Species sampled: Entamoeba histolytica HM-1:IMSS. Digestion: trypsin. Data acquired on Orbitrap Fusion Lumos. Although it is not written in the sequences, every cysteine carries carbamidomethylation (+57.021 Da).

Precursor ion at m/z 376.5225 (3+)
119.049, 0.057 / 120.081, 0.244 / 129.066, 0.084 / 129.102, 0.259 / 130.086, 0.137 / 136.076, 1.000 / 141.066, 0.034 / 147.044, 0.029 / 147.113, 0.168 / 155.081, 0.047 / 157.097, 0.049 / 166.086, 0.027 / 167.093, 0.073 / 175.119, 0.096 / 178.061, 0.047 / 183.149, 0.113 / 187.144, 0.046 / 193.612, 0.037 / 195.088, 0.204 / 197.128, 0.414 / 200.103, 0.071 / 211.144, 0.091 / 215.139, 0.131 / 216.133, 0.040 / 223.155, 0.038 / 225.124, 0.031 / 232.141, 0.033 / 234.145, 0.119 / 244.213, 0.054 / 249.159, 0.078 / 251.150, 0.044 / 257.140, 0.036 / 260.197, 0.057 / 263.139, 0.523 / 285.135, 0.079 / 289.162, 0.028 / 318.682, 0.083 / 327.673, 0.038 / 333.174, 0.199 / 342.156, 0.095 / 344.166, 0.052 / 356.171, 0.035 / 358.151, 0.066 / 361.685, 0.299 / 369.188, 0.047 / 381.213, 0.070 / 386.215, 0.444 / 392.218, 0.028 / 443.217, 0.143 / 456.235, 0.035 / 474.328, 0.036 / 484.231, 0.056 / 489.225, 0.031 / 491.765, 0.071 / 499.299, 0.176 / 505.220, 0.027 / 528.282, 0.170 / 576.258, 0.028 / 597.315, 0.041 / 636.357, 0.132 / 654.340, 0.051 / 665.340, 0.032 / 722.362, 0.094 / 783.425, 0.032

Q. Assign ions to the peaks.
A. 147.113 -> y1 +K, 234.145 -> y2 +S, 381.213 -> y3 +F, 528.282 -> y4 +F, 665.340 -> y5 +H, 333.174 -> y5 2+, 722.362 -> y6 +G, 361.685 -> y6 2+, 443.217 -> y7 2+ +Y, 129.102 -> y1-H2O, 130.086 -> y1-NH3, 216.133 -> y2-H2O, 225.124 -> b2-H2O, 215.139 -> a2, 342.156 -> GHF internal, 358.151 -> YGH internal, 489.225 -> GHFF internal, 505.220 -> YGHF internal, 120.081 -> immonium F, 136.076 -> immonium Y

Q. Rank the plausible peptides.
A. ELYGHFFSK, almost certain